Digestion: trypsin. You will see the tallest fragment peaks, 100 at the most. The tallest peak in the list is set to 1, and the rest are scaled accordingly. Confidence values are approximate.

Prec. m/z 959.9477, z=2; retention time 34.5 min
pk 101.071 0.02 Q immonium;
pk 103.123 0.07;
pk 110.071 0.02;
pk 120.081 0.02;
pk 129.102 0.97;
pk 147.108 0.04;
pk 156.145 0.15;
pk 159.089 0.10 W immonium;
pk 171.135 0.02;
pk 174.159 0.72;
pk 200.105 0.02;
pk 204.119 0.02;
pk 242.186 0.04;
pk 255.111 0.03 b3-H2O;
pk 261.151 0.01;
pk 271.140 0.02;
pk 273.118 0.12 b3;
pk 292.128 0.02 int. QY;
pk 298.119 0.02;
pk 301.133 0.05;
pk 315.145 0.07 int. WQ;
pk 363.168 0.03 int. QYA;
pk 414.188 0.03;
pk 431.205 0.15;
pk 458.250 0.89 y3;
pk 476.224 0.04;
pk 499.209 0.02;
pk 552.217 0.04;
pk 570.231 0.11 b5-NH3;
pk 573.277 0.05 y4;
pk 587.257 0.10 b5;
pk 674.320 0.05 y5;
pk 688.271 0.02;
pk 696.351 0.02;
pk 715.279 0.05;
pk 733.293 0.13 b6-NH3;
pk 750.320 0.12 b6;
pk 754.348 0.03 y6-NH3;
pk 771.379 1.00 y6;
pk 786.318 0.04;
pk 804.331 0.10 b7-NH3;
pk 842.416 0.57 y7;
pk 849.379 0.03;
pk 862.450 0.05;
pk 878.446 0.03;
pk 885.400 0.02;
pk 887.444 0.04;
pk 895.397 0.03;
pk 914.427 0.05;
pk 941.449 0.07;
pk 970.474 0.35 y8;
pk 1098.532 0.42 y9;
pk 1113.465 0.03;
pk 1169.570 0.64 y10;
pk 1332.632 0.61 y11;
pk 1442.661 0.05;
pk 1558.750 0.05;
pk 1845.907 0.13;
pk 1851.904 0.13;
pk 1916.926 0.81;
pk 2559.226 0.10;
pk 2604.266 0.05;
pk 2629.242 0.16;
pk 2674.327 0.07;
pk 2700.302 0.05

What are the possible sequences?
ASNWQYAQQAPTDPWR - 99%

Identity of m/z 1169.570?
That's y10 at m/z 1169.570, in other words the last 10 residues (AQQAPTDPWR), charge 1+.

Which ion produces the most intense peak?
The signal at m/z 771.379 is annotated y6: the last 6 residues (PTDPWR), charge 1+.

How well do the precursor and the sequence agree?
The mass error is +2.6 ppm, as the calculated m/z is 959.9452.